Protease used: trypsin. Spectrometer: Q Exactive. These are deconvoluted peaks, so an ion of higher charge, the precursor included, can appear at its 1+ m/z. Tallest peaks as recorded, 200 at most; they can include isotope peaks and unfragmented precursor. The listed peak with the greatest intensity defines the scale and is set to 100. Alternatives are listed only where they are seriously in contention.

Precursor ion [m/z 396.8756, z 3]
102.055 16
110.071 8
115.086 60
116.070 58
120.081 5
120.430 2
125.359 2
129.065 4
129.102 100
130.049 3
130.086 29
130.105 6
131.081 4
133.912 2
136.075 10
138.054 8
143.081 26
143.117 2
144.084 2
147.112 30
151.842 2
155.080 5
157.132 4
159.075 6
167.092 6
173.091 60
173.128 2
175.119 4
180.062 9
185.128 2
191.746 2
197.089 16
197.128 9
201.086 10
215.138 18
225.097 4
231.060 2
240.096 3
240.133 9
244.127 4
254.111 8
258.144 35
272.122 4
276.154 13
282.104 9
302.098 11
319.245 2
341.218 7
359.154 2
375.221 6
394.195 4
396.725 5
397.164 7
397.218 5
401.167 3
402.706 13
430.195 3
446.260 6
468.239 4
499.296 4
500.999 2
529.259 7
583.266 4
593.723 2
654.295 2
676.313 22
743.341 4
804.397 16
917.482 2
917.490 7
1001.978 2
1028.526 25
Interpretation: AAEIKDDAVEK
Probability: 0.99
Alternatives: n/a
Elemental formula: C50H85N13O20
Precursor error: +1.3 ppm
Explained intensity: 56%
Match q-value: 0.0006
Measured neutral mass: 1187.605 Da
Peak labels:
* 129.10 = y1-H2O
* 115.09 = a2
* 258.14 = y2-H2O
* 147.11 = y1
* 130.09 = y1-NH3
* 143.08 = b2
* 1028.53 = y9-H2O
* 676.31 = y6
* 102.06 = Imm-E
* 804.40 = y7
* 276.15 = y2
* 402.71 = y7^2
* 302.10 = int(DDA)
* 254.11 = b3-H2O
* 917.49 = y8
* 130.11 = y1-H2O 13C
* 446.26 = y4
* 375.22 = y3
* 394.20 = y7-NH3^2
* 272.12 = b3
* 244.13 = a3
* 401.17 = int(DDAV)
* 359.15 = int(KDD)
* 144.08 = b2 13C